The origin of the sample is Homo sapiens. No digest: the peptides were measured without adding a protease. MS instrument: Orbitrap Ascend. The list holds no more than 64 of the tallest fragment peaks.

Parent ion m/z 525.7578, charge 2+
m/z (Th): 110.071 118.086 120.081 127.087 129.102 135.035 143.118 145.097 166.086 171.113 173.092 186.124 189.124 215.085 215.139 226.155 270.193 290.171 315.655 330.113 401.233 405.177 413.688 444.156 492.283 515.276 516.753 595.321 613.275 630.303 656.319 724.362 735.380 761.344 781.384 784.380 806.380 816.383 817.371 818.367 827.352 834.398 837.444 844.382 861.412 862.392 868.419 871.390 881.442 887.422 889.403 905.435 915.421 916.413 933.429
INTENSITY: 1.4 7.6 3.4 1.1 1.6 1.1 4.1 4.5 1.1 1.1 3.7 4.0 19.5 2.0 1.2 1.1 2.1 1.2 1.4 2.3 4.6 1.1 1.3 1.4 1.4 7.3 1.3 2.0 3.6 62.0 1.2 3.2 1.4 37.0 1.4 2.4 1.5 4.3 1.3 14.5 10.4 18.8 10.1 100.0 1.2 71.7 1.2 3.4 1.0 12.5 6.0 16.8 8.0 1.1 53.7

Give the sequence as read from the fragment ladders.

Precursor at m/z 525.7578 and 2+, hence neutral mass 1049.501 Da.

y series | from C-terminus | start H2O + H+ (19.018):
y1 118.086: +99.068 = V
y2 189.124: +71.038 = A
y3 290.171: +101.047 = T
Gap from the last y ion to MH+: 760.34 = an unresolved gap

b ladder, starting at 1.007 for a proton, read from the N-terminus:
b2 270.193: +269.186 = a gap (could be L/I + R, in either order)
b3 401.233: +131.040 = M
b4 515.276: +114.043 = N
b5 630.303: +115.027 = D
b6 761.344: +131.041 = M
b7 862.392: +101.048 = T
b8 933.429: +71.037 = A
From: last b ion; to: whole peptide (MH+ - H2O); difference: 99.07 = V

Reading, N- to C-terminus: <gap 269.186>MNDMTAV (unresolved stretches are given as masses).

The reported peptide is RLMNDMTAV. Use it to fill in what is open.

269.186 = RL (calculated 269.185)
Its calculated mass is 1049.500 Da, and the precursor gives 1049.501.

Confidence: confident
Identified fragments:
118.09 → y1
145.10 → int. TA-CO
171.11 → y2-H2O
173.09 → int. TA
189.12 → y2
270.19 → b2
290.17 → y3
315.66 → b5^2
401.23 → b3
515.28 → b4
516.75 → precursor-H2O^2
613.28 → b5-NH3
630.30 → b5
761.34 → b6
834.40 → a7
844.38 → b7-H2O
862.39 → b7
905.44 → a8
915.42 → b8-H2O
933.43 → b8